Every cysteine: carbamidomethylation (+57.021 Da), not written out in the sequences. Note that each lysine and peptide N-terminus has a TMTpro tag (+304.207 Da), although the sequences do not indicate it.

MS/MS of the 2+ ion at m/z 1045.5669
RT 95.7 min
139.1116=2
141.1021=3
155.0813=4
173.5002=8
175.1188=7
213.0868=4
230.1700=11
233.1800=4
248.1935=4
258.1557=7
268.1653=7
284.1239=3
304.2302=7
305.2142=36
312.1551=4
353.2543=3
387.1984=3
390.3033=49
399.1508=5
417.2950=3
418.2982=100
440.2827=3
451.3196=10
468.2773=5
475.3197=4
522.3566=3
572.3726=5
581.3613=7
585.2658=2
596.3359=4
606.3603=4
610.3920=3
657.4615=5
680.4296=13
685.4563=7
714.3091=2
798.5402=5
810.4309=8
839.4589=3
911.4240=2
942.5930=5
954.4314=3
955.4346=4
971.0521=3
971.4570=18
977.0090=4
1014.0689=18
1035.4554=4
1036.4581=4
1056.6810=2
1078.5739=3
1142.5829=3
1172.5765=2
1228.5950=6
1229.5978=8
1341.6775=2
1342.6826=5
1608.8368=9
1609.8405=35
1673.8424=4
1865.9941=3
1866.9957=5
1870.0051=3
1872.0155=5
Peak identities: 175.1188 -> y1 +R, 1035.4554 -> y9, 418.2982 -> b1 +L, 572.3726 -> b3 +PG, 685.4563 -> b4 +L, 798.5402 -> b5 +I, 942.5930 -> b7 +GS, 258.1557 -> y2-CH4SO, 387.1984 -> y3-CH4SO, 971.4570 -> y9-CH4SO, 1228.5950 -> y12-CH4SO, 1341.6775 -> y13-CH4SO, 1608.8368 -> y16-CH4SO, 390.3033 -> a1, 657.4615 -> a4, 268.1653 -> PGL internal, 585.2658 -> PGPFGE internal, 305.2142 -> intact tag, 1036.4581 -> y9 isotope, 1229.5978 -> y12-CH4SO isotope
Assignment: LPGLIGSIPGPFGEEM[Oxidation]R
Confidence: very likely, 90%
Modified residues: oxidation on M16; Elemental formula: C88[13C]7H153N21[15N]2O27S; Error: -0.5 ppm; Share of listed intensity explained: 55%; Species: Rattus norvegicus; Precursor neutral mass: 2089.119 Da

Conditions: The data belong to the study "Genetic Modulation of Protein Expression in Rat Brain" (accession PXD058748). Species of origin: Rattus norvegicus. Sample details: material: whole brain. Cleaved with trypsin. Instrument used: Orbitrap Fusion. Fragmentation used: HCD.